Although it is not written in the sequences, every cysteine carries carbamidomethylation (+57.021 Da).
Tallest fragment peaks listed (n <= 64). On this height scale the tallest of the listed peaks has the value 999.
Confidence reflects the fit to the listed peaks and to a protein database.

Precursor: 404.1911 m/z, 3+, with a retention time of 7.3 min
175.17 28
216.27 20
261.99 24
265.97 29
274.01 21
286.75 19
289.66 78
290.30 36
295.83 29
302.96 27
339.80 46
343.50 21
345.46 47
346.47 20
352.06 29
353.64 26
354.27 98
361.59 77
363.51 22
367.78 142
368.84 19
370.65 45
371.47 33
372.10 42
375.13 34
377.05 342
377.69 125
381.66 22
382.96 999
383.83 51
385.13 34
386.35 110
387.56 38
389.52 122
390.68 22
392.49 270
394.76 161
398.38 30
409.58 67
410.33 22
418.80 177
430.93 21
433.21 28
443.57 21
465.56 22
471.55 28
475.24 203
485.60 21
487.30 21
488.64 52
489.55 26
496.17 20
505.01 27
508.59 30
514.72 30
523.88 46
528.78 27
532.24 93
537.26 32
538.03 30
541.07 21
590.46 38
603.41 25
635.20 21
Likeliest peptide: M[Oxidation]NLEEM[Oxidation]KQR [confident, 99%]
Modified residues: oxidation on M1 and oxidation on M6
Precursor mass error: +2.7 ppm
Bonds covered: 5 of 8
Neutral mass: 1209.551 Da
Order not shown by the fragments: E5-Q8
Matched peaks: y1 175.17, y5^2+ 354.27, y6^2+ 418.80, y7^2+ 475.24, y8^2+ 532.24, b2 261.99, b3 375.13

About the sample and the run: The analysed material came from Trichococcus patagoniensis. Recorded for this sample: strain: DSM 18806T; material: cells; treatment: growth at 0 °C; extract: French press lysate, in-gel tryptic digest; fraction: gel slice b. Protease for the digest: trypsin. Acquisition details: instrument LTQ Orbitrap, fragmentation CID. Fragment tolerance: 0.5 m/z.